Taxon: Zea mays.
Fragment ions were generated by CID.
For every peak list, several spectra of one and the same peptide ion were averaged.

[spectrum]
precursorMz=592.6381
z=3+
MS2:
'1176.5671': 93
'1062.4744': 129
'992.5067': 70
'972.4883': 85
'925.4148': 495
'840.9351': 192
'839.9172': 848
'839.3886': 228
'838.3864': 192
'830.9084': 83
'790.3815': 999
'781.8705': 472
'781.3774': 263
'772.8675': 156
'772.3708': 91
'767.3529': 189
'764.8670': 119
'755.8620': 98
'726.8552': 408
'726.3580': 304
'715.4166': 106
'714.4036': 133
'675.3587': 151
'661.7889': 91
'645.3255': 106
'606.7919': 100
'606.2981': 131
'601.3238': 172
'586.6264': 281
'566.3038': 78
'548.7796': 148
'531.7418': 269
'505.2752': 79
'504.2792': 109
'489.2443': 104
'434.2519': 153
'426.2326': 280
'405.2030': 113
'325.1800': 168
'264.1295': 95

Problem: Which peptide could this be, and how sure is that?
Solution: PVQYILHSASDMVSTK (confidence 0.99)

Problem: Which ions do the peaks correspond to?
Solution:
434.2519,y4
767.3529,y7
838.3864,y8
925.4148,y9
1062.4744,y10
531.7418,y10++
726.3580,y13++
790.3815,y14++
839.9172,y15++
325.1800,b3
601.3238,b5
714.4036,b6
426.2326,b7++
505.2752,b9++
548.7796,b10++
606.2981,b11++
764.8670,b14++
781.3774,y14-H2O++
781.8705,y14-NH3++
830.9084,y15-H2O++
992.5067,b9-NH3
755.8620,b14-H2O++
586.6264,precursor-H2O+++
405.2030,QYI internal
504.2792,VQYI internal
606.7919,b11++ isotope
715.4166,b6 isotope
726.8552,y13++ isotope